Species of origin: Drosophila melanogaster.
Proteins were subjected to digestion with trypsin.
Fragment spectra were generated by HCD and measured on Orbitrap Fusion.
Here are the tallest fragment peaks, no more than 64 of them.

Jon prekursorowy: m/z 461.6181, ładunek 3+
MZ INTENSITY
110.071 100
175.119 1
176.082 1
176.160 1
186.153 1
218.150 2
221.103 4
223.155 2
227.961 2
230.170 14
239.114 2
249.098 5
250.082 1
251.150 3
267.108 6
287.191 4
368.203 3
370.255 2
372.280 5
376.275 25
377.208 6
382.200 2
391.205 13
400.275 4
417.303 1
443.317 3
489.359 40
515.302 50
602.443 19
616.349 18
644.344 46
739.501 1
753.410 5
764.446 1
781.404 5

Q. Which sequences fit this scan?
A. (+229.16)-GIDEHLLK(+229.16) [secure]

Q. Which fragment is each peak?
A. 110.07: imm H, 223.16: int HL-CO, 230.17: whole tag, 239.11: int EH-CO, 249.10: int EH-H2O, 251.15: int HL, 267.11: int EH, 287.19: b1+, 370.26: y4++, 372.28: a2+, 376.28: y1+, 382.20: b5-H2O++, 391.21: b5++, 400.28: b2+, 489.36: y2+, 515.30: b3+, 602.44: y3+, 616.35: a4+, 644.34: b4+, 739.50: y4+, 753.41: a5+, 781.40: b5+

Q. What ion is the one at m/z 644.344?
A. m/z 644.344 is due to b4+, that is, the first 4 residues (GIDE), charge 1+.

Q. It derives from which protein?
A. FI02805p (CG9184-RA, C3KGI7), residues 62 to 69; it is shared, with other genes numbering 2.

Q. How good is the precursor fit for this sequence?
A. The error is -0.7 ppm, given a calculated m/z of 461.6184.

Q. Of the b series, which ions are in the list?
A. b1, b2, b3, b4 and b5.